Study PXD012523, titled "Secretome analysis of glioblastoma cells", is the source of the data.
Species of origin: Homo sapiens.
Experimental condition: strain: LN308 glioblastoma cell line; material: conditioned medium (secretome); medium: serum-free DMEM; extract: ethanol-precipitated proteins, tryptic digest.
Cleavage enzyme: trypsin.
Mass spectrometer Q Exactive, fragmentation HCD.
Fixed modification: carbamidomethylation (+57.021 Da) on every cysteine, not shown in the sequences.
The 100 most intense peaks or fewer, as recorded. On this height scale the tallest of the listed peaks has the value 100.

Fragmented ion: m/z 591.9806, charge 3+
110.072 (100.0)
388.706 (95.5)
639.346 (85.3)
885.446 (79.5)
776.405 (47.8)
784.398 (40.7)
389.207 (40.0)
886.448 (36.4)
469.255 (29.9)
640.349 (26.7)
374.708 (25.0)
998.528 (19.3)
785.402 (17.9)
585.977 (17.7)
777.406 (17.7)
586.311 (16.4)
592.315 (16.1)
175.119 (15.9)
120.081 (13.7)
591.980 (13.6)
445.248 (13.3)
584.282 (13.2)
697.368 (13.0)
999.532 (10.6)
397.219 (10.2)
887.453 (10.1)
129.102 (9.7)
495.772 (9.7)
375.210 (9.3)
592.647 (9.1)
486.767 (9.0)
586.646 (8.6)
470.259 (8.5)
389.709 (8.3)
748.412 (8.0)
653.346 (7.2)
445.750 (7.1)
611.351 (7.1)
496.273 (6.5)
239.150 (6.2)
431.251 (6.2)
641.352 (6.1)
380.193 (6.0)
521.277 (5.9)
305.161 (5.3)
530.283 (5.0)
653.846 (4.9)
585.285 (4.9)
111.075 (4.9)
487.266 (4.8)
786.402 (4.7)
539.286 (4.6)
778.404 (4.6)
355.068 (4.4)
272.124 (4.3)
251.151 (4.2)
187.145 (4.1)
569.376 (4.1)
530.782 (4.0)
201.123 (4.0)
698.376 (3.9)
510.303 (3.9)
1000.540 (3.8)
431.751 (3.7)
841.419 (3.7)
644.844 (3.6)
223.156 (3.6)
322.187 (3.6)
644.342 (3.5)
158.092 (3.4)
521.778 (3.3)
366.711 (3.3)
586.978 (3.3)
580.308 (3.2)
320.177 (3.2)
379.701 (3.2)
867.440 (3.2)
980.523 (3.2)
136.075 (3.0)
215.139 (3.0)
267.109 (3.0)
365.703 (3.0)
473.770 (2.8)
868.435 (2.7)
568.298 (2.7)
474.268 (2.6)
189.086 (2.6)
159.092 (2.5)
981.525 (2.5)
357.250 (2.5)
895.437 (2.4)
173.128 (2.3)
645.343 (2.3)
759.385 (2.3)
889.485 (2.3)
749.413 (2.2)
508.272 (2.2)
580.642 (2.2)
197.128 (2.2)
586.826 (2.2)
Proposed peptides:
1. (+26)-VRDIEHLTSLDFFR, 80%
Ions assigned:
110.072: imm H
111.075: imm H isotope
120.081: imm F
158.092: y1-NH3
173.128: int SL-CO
175.119: y1
187.145: int LT-CO
189.086: int TS
197.128: int LT-H2O
201.123: int SL
215.139: int LT
223.156: int HL-CO
251.151: int HL
267.109: int EH
305.161: y2-NH3
320.177: b5++
322.187: y2
379.701: b6-H2O++
380.193: b3-NH3
388.706: b6++
389.207: b6++ isotope
389.709: b6++ 2nd isotope
397.219: b3
445.248: b7++
445.750: b7++ isotope
469.255: y3
470.259: y3 isotope
486.767: b8-H2O++
487.266: b8-H2O++ isotope
495.772: b8++
496.273: b8++ isotope
510.303: b4
530.283: b9-H2O++
530.782: b9-H2O++ isotope
539.286: b9++
568.298: y9++
584.282: y4
585.285: y4 isotope
585.977: parent-H2O+++
586.311: parent-H2O+++ isotope
586.646: parent-H2O+++ 2nd isotope
586.826: b10-H2O++
586.978: parent-H2O+++ 3rd isotope
591.980: parent+++
592.315: parent+++ isotope
592.647: parent+++ 2nd isotope
611.351: a5
639.346: b5
640.349: b5 isotope
641.352: b5 2nd isotope
644.342: b11-H2O++
644.844: b11-H2O++ isotope
645.343: b11-H2O++ 2nd isotope
653.346: b11++
653.846: b11++ isotope
697.368: y5
698.376: y5 isotope
748.412: a6
749.413: a6 isotope
759.385: b6-NH3
776.405: b6
777.406: b6 isotope
778.404: b6 2nd isotope
784.398: y6
785.402: y6 isotope
786.402: y6 2nd isotope
867.440: y7-H2O
885.446: y7
886.448: y7 isotope
887.453: y7 2nd isotope
889.485: b7
980.523: y8-H2O
981.525: y8-H2O isotope
998.528: y8
999.532: y8 isotope
1000.540: y8 2nd isotope